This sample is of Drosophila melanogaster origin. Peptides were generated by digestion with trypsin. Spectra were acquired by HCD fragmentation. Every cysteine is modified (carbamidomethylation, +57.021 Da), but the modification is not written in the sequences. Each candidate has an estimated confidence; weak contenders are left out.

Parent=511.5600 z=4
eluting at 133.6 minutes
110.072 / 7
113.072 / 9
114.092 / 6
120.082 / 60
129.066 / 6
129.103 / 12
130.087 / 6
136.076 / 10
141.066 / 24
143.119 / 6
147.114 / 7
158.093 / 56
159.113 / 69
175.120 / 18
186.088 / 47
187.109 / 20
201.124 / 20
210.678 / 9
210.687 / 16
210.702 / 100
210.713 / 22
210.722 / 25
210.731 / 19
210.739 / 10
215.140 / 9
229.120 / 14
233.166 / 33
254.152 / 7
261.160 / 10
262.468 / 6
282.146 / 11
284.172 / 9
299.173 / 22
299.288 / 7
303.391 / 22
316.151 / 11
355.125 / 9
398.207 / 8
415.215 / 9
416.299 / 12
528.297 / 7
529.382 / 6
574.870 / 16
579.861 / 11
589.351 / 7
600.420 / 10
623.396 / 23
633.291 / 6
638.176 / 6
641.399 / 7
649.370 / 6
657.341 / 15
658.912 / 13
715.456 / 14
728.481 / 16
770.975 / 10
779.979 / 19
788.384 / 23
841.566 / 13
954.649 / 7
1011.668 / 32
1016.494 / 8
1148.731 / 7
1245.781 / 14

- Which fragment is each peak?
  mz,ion
110.07,H immonium
158.09,a2
175.12,y1
186.09,b2
282.15,b3-NH3
299.17,b3
316.15,internal-SVE
416.30,y3
529.38,y4
574.87,y10²⁺
600.42,y5
623.40,y11²⁺
649.37,b13-H2O²⁺
658.91,y12²⁺
715.46,y13²⁺
728.48,y6
770.98,y14-H2O²⁺
779.98,y14²⁺
841.57,y7
954.65,y8
1011.67,y9
1148.73,y10
1245.78,y11

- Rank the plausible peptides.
  NAISVEIAPHGLLQAILKR
ID confidence: 0.99